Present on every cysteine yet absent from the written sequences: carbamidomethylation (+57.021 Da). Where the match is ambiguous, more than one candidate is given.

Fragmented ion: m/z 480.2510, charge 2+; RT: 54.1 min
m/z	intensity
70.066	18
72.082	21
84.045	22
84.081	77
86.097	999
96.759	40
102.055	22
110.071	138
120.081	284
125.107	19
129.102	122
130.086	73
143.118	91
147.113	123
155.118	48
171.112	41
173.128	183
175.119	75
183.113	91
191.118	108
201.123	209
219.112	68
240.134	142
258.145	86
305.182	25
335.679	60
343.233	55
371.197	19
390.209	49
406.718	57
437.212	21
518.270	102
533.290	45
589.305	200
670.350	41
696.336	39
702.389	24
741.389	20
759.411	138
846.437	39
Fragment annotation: 147.113 y1+ +K; 305.182 y3+ +GT; 533.290 y5+ +LD; 670.350 y6+ +H; 335.679 y6++; 741.389 y7+ +A; 371.197 y7++; 406.718 y8++ +A; 219.112 b2+ +FA; 129.102 y1-H2O+; 130.086 y1-NH3+; 258.145 y5-H2O++; 191.118 a2+; 437.212 internal-AHLD; 84.081 imm. K-NH3; 86.097 imm. L/I; 110.071 imm. H; 120.081 imm. F
Suggested sequence: FAAHLDGTK 0.99
Calculated mass: 958.4872 Da; Precursor error: +0.2 ppm; Intensity explained: 59%; Bonds covered: 6 of 8; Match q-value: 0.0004; Protein match: Aminopeptidase (TRIADDRAFT_22803, B3RRX5)

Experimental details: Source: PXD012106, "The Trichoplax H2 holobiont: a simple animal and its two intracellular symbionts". Sample species: Trichoplax sp. H2. Experimental condition: material: whole animals. For digestion, trypsin was used. Instrument and fragmentation method: Q Exactive, HCD.